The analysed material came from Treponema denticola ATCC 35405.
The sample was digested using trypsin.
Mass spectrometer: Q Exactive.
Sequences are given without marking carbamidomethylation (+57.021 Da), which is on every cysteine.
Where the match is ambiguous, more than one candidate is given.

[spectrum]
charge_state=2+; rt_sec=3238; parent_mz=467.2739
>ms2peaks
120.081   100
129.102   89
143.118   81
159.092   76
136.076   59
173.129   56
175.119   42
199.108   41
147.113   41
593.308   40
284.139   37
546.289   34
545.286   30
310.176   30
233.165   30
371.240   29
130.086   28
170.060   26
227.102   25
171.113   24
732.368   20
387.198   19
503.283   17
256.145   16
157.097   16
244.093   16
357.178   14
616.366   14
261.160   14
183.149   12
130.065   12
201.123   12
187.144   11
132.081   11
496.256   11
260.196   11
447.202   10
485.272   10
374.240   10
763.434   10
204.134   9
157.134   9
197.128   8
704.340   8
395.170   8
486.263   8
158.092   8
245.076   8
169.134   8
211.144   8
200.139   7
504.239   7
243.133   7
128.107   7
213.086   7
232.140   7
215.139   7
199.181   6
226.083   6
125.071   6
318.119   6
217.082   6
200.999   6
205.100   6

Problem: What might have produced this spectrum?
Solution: AVFIENIK, probability 99%

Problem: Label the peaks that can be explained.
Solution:
immonium F	120.08
y1-H2O	129.10
y1-NH3	130.09
a2	143.12
y1	147.11
b2	171.11
y2	260.20
internal IEN	357.18
y3	374.24
y4-H2O	485.27
y4	503.28
y5	616.37
y6	763.43

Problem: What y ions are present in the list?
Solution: y1, y2, y3, y4, y5 and y6.

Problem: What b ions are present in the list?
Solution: b2.